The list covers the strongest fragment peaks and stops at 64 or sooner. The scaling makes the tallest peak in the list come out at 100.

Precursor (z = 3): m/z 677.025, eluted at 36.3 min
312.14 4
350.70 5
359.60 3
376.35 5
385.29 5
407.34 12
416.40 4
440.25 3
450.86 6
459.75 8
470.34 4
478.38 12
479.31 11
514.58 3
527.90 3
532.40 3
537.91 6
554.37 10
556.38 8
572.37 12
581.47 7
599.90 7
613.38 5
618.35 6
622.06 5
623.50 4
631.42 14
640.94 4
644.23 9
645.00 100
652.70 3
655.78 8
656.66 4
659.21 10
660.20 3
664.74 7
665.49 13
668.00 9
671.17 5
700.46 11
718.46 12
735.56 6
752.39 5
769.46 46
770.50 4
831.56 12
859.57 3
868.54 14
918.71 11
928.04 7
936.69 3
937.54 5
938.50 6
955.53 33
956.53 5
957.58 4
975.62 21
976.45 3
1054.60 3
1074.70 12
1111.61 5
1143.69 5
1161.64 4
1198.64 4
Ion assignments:
385.29 → y6++
440.25 → y3+
478.38 → y8++
527.90 → y9++
532.40 → b3+
537.91 → b9++
554.37 → y4+
556.38 → y10++
572.37 → b10-H2O++
581.47 → b10++
599.90 → y11++
613.38 → b4-H2O+
631.42 → b4+
665.49 → b12-H2O++ or y5-NH3+
718.46 → b5+
752.39 → y6-NH3+
769.46 → y6+
770.50 → y6+ isotope
831.56 → b6+
859.57 → b15++
868.54 → y7+
918.71 → b7+
928.04 → b16++
937.54 → y8-H2O+
938.50 → y8-NH3+
955.53 → y8+
956.53 → y8+ isotope
975.62 → b8+
976.45 → b8+ isotope
1054.60 → y9+
1074.70 → b9+
1111.61 → y10+
1143.69 → b10-H2O+
1161.64 → b10+
1198.64 → y11+
Likeliest peptide: [+229.1629]-NTSVSLSGVSVSQNQHR
Posterior probability: 0.99
Calculated mass: 2028.0551 Da | Cleavages seen: 13 of 16 | Species: Homo sapiens | Order not fixed by the main ion series: N1-S3, S12-Q13

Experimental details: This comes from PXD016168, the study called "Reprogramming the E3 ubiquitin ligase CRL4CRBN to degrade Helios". Sample from Homo sapiens. The study develops small-molecule molecular glues that reprogram the CRL4-CRBN E3 ligase to degrade the Treg transcription factor Helios. Global proteomics in Jurkat cells treated with DMSO (triplicate) or 1 µM of compound ALV1 or ALV2 for 4 hours assesses degradation selectivity, with all conditions multiplexed in one TMT 11-plex pool analysed as 24 fractions. Experimental condition: run type: fraction series; strain: Jurkat; material: cells; health: T-cell acute lymphoblastic leukemia cell line; time: 4 hours; tmt channels: vehicle (DMSO) x3, ALV1 1 µM, ALV2 1 µM; fraction: 17. Proteins were cut into peptides with trypsin. Precursors were fragmented using CID; instrument: Orbitrap Fusion Lumos. Fragment m/z values are accurate only to about 0.5.